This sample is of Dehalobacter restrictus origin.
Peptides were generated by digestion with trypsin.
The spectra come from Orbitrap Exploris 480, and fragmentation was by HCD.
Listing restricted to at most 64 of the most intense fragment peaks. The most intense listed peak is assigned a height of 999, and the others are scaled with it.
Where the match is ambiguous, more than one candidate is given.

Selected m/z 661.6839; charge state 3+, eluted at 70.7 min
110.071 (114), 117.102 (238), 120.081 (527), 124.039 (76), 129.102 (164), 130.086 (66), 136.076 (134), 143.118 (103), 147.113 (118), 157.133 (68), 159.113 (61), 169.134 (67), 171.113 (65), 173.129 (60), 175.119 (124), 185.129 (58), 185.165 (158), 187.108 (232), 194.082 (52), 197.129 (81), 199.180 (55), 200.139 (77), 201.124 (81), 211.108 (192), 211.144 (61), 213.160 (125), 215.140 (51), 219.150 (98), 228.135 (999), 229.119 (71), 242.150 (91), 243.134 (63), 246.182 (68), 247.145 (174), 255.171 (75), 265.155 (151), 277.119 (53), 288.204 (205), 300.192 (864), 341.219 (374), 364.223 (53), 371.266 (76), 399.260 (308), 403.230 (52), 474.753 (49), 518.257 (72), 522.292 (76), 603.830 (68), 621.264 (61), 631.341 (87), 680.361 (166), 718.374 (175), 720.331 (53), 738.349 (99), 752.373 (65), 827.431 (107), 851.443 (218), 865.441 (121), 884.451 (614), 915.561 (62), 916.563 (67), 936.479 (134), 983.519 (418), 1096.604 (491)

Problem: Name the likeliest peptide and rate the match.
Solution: LAAMIHDVPVAFSLDDLR - 0.99

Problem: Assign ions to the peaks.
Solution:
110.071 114 H immonium
117.102 238 unknown
120.081 527 F immonium
124.039 76 unknown
129.102 164 unknown
130.086 66 unknown
136.076 134 unknown
143.118 103 unknown
147.113 118 unknown
157.133 68 a2
159.113 61 unknown
169.134 67 unknown
171.113 65 unknown
173.129 60 unknown
175.119 124 y1
185.129 58 b2
185.165 158 unknown
187.108 232 unknown
194.082 52 unknown
197.129 81 unknown
199.180 55 unknown
200.139 77 unknown
201.124 81 unknown
211.108 192 unknown
211.144 61 unknown
213.160 125 unknown
215.140 51 unknown
219.150 98 unknown
228.135 999 unknown
229.119 71 unknown
242.150 91 unknown
243.134 63 unknown
246.182 68 unknown
247.145 174 unknown
255.171 75 unknown
265.155 151 unknown
277.119 53 unknown
288.204 205 y2
300.192 864 unknown
341.219 374 unknown
364.223 53 unknown
371.266 76 unknown
399.260 308 unknown
403.230 52 y3
474.753 49 b9 2+
518.257 72 y4
522.292 76 unknown
603.830 68 unknown
621.264 61 unknown
631.341 87 y5
680.361 166 unknown
718.374 175 y6
720.331 53 unknown
738.349 99 unknown
752.373 65 b7
827.431 107 unknown
851.443 218 b8
865.441 121 y7
884.451 614 unknown
915.561 62 unknown
916.563 67 unknown
936.479 134 y8
983.519 418 unknown
1096.604 491 unknown
Likely co-fragmented peptide: VQLVGFGTFEVK (2+), giving y1 147.11; b2 228.14; y2 246.18; b3 341.22; y4 522.29; y6 680.36; y7 827.43; y8 884.45; y9 983.52; y10 1096.60